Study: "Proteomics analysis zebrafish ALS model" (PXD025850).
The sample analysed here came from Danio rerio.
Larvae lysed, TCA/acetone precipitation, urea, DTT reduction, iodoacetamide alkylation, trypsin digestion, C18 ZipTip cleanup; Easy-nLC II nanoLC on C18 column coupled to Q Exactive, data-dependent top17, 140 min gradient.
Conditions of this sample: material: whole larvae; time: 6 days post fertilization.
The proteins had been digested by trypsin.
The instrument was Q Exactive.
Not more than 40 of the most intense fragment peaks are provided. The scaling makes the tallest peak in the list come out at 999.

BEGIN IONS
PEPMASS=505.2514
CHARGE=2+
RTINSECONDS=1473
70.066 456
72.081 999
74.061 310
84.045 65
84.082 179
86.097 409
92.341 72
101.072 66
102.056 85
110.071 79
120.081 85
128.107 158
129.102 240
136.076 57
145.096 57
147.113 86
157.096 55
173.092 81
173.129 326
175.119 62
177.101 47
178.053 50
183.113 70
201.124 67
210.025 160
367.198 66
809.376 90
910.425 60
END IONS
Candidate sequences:
- VTAENQYGK (prob. 0.98)
Modifications: none
Formula: C43H68N12O16
Cleavages seen: 4 of 8
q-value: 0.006
Residues whose order the peaks leave open: A3-Q6, Y7-G8
Fragment assignments: y_1 (147.113), y_3 (367.198), y_7 (809.376), y_8 (910.425), b_2 (201.124), y_1-H2O (129.102), b_2-H2O (183.113), a_2 (173.129), int(TA-CO) (145.096), int(TA) (173.092), imm V (72.081), imm T (74.061), imm E-H2O (84.045), imm K-NH3 (84.082), imm Q (101.072), imm E (102.056), imm Y (136.076)